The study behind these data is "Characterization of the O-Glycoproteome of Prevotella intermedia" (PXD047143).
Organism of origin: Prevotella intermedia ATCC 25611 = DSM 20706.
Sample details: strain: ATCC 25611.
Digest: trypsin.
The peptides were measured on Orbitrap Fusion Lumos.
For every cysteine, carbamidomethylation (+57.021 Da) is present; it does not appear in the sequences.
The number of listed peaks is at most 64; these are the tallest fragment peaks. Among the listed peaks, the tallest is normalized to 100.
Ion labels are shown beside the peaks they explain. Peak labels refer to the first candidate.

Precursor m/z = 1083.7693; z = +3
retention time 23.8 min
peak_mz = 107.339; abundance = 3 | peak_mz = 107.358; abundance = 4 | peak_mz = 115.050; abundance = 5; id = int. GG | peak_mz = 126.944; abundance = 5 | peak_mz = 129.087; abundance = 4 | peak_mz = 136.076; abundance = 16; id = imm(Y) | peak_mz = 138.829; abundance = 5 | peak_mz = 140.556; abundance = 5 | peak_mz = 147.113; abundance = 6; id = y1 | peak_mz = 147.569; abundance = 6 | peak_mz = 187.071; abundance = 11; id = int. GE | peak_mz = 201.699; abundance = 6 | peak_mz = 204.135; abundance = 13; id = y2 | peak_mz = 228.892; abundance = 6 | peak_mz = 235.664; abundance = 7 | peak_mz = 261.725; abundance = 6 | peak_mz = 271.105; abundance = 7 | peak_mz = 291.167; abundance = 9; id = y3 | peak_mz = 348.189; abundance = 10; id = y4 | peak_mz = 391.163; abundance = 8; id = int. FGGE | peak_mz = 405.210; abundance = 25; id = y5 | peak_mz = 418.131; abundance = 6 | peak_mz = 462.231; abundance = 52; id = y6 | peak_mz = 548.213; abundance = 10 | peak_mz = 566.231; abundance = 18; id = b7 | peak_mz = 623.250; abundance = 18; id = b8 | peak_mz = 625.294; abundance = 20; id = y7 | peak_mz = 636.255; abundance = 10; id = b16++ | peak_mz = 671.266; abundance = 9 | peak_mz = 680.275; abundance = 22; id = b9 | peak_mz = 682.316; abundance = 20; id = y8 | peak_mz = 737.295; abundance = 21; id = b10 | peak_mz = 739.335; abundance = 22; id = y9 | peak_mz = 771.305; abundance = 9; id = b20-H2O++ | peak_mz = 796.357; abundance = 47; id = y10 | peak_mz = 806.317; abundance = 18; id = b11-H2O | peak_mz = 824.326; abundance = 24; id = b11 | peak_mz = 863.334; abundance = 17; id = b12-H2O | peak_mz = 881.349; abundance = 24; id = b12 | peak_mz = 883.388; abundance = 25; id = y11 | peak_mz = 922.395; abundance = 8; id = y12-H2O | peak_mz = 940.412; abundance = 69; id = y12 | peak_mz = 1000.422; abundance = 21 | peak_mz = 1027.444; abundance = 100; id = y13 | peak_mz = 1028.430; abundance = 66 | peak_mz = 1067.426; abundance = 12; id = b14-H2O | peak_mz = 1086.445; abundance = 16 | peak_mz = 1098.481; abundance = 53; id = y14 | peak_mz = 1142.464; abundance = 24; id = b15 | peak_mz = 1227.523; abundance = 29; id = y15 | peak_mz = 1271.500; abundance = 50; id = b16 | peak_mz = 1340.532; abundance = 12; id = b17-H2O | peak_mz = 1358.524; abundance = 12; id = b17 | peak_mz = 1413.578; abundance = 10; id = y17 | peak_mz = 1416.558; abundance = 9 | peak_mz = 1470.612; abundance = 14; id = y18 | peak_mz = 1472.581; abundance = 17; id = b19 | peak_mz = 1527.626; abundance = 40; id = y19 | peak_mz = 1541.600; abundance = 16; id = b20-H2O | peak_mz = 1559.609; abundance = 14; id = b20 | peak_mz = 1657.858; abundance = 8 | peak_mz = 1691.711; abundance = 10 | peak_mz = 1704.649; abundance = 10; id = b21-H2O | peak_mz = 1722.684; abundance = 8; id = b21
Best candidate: (+26.02)-GGSGGSHGGGSGFGGESGGSYGGGEEASGSGGGYGGGSGK, probability 0.60
Neutral mass: 3248.286 Da